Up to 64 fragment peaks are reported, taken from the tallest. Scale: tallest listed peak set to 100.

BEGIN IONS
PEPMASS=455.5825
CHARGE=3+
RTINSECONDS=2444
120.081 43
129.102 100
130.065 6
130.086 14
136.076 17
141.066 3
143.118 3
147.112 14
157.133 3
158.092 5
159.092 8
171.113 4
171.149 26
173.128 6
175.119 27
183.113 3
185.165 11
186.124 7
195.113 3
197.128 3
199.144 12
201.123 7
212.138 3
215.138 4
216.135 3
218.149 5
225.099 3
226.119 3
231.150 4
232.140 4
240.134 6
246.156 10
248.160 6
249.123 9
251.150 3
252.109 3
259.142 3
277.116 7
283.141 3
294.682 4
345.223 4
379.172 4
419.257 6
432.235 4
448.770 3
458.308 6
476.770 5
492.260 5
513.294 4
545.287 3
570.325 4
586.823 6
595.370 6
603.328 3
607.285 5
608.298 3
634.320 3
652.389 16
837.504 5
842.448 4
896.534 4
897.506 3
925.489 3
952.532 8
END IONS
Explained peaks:
y1 +K 147.112
y2 +T 248.160
y6 634.320
y10^2+ 545.287
y1-18 129.102
y1-17 130.086
y6-64 570.325
y9-64 896.534
y10-64^2+ 513.294
b2-17 259.142
b9-18 952.532
b9-18^2+ 476.770
F immonium 120.081
Putative peptide: KFELGRPAAM(+15.99)TK
Confidence: 90%
Precursor error: -1.9 ppm
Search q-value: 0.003

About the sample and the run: Digestion: trypsin. Instrument = Q Exactive; fragmentation = HCD.